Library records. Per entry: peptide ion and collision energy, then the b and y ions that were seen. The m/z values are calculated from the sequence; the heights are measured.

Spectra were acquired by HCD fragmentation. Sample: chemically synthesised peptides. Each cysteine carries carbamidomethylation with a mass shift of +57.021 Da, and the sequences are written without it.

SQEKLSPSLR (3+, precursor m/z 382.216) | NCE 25
(175.119,7%) (y1)
(216.098,20%) (b2)
(236.648,50%) (y4^2)
(280.164,7%) (y5^2)
(288.203,7%) (y2)
(337.179,4%) (b6^2)
(345.140,6%) (b3)
(375.235,32%) (y3)
(400.753,7%) (y7^2)
(465.274,12%) (y8^2)
(472.288,100%) (y4)
(473.235,4%) (b4)
(529.304,3%) (y9^2)
(559.320,36%) (y5)
(586.320,9%) (b5)
(672.404,22%) (y6)
(673.352,9%) (b6)

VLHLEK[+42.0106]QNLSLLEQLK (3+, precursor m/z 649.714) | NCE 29
(147.113,6%) (y1)
(213.160,1%) (b2)
(260.197,2%) (y2)
(315.695,1%) (y5^2)
(350.219,11%) (b3)
(372.237,3%) (y6^2)
(381.729,9%) (b6^2)
(388.255,8%) (y3)
(445.758,11%) (b7^2)
(463.303,7%) (b4)
(502.780,31%) (b8^2)
(517.298,22%) (y4)
(559.322,32%) (b9^2)
(592.345,9%) (b5)
(593.346,2%) (y10^2)
(602.838,6%) (b10^2)
(630.382,39%) (y5)
(743.466,40%) (y6)
(762.451,18%) (b6)
(830.498,100%) (y7)
(890.509,17%) (b7)
(943.582,15%) (y8)
(1004.552,27%) (b8)
(1057.625,8%) (y9)

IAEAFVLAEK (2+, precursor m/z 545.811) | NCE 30
(147.113,18%) (y1)
(185.128,51%) (b2)
(276.155,6%) (y2)
(314.171,18%) (b3)
(347.193,20%) (y3)
(353.710,3%) (y6^2)
(385.208,6%) (b4)
(460.277,26%) (y4)
(489.269,3%) (y9^2)
(532.277,3%) (b5)
(559.345,17%) (y5)
(631.345,7%) (b6)
(706.413,33%) (y6)
(777.451,42%) (y7)
(906.493,100%) (y8)
(977.530,17%) (y9)

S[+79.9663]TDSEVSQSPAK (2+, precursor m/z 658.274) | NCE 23
(147.113,4%) (y1)
(218.150,2%) (y2)
(269.053,9%) (b2)
(315.203,27%) (y3)
(384.080,9%) (b3)
(402.235,41%) (y4)
(466.738,2%) (y9^2)
(471.112,8%) (b4)
(524.251,5%) (y10^2)
(530.293,16%) (y5)
(600.155,12%) (b5)
(617.325,100%) (y6)
(699.223,12%) (b6)
(716.394,65%) (y7)
(786.255,1%) (b7)
(845.436,24%) (y8)
(932.468,39%) (y9)
(1001.346,6%) (b9)
(1047.495,18%) (y10)
(1148.543,2%) (y11)
(1169.436,2%) (b11)

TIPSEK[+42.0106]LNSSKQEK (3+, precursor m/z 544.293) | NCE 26
(147.113,1%) (y1)
(215.139,8%) (b2)
(616.828,2%) (y10^2)
(660.344,8%) (y11^2)
(708.870,100%) (y12^2)
(820.416,1%) (y7)

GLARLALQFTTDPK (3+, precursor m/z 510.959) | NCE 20
(171.113,10%) (b2)
(242.150,7%) (b3)
(244.166,90%) (y2)
(281.148,4%) (y5^2)
(291.690,14%) (b6^2)
(348.232,25%) (b7^2)
(354.682,17%) (y6^2)
(359.193,3%) (y3)
(412.261,67%) (b8^2)
(418.711,13%) (y7^2)
(460.240,17%) (y4)
(475.253,6%) (y8^2)
(485.795,17%) (b9^2)
(510.772,3%) (y9^2)
(536.319,17%) (b10^2)
(561.288,52%) (y5)
(582.372,42%) (b6)
(644.356,13%) (b12^2)
(645.364,5%) (y11^2)
(680.883,42%) (y12^2)
(695.456,47%) (b7)
(708.356,100%) (y6)
(823.515,41%) (b8)
(836.415,19%) (y7)
(949.499,3%) (y8)
(970.583,7%) (b9)

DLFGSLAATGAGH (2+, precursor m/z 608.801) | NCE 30
(156.077,24%) (y1)
(213.098,29%) (y2)
(229.118,92%) (b2)
(257.124,3%) (y6^2)
(284.135,12%) (y3)
(341.157,41%) (y4)
(349.185,3%) (y8^2)
(376.187,35%) (b3)
(392.701,2%) (y9^2)
(433.208,12%) (b4)
(442.204,51%) (y5)
(494.746,8%) (y11^2)
(513.242,74%) (y6)
(520.240,8%) (b5)
(584.279,100%) (y7)
(633.324,4%) (b6)
(697.363,60%) (y8)
(704.361,3%) (b7)
(775.398,2%) (b8)
(784.395,30%) (y9)
(841.416,98%) (y10)
(988.485,36%) (y11)

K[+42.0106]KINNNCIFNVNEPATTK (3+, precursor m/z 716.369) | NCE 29
(147.113,29%) (y1)
(248.160,12%) (y2)
(299.208,12%) (b2)
(349.208,16%) (y3)
(377.714,23%) (b6^2)
(412.292,6%) (b3)
(420.245,5%) (y4)
(457.729,32%) (b7^2)
(517.298,100%) (y5)
(526.335,4%) (b4)
(646.341,17%) (y6)
(754.421,15%) (b6)
(760.384,74%) (y7)
(859.452,25%) (y8)
(914.451,27%) (b7)
(924.949,5%) (y16^2)
(973.495,38%) (y9)
(1027.535,14%) (b8)
(1120.563,55%) (y10)
(1233.647,6%) (y11)

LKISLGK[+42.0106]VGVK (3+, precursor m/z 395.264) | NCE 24
(147.113,30%) (y1)
(201.639,9%) (y4^2)
(242.186,19%) (b2)
(246.181,8%) (y2)
(286.692,13%) (y5^2)
(303.203,68%) (y3)
(315.203,18%) (y6^2)
(355.270,5%) (b3)
(371.745,12%) (y7^2)
(391.760,8%) (b7^2)
(402.271,85%) (y4)
(442.302,16%) (b4)
(471.803,5%) (y9^2)
(535.850,53%) (y10^2)
(555.386,10%) (b5)
(572.377,21%) (y5)
(612.408,5%) (b6)
(629.398,100%) (y6)
(742.482,13%) (y7)
(782.513,24%) (b7)
(829.514,21%) (y8)
(938.603,2%) (b9)
(942.598,4%) (y9)